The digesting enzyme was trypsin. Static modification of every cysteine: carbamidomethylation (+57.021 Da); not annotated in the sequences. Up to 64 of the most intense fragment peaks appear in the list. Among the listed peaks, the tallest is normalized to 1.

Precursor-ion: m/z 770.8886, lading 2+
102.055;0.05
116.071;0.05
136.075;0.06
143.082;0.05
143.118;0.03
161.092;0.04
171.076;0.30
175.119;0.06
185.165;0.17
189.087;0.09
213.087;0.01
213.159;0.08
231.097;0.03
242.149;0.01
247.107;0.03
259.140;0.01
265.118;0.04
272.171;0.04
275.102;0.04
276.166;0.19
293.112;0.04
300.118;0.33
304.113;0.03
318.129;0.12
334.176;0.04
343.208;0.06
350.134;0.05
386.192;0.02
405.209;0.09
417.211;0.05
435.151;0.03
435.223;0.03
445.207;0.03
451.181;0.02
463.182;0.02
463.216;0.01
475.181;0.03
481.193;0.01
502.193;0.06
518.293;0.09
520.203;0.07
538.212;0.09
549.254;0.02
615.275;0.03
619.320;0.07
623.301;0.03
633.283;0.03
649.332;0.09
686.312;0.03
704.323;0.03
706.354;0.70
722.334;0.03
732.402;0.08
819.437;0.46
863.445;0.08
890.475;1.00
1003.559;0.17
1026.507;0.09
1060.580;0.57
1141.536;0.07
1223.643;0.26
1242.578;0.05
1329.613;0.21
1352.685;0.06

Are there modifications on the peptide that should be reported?
No, none to report.

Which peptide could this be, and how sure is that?
STEYGIALGMIETR (prob. 0.99)

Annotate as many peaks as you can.
102.055 (immonium E), 136.075 (immonium Y), 161.092 (a2), 171.076 (b2-H2O), 175.119 (y1), 189.087 (b2), 213.087 (TE-H2O internal), 231.097 (TE internal), 242.149 (GIA internal), 259.140 (y2-NH3), 265.118 (EY-CO internal), 275.102 (EY-H2O internal), 276.166 (y2), 293.112 (EY internal), 300.118 (b3-H2O), 318.129 (b3), 334.176 (YGI internal), 350.134 (EYG internal), 405.209 (y3), 451.181 (TEYG internal), 463.182 (b4-H2O), 463.216 (EYGI internal), 481.193 (b4), 518.293 (y4), 520.203 (b5-H2O), 538.212 (b5), 633.283 (b6-H2O), 649.332 (y5), 704.323 (b7-H2O), 706.354 (y6), 722.334 (b7), 819.437 (y7), 890.475 (y8), 1003.559 (y9), 1060.580 (y10), 1223.643 (y11), 1352.685 (y12)

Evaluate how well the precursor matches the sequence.
The m/z calculates to 770.8874, so the error is +1.5 ppm.

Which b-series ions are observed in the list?
b2, b3, b4, b5 and b7.

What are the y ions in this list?
y1, y2, y3, y4, y5, y6, y7, y8, y9, y10, y11 and y12.

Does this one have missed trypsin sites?
Zero missed sites.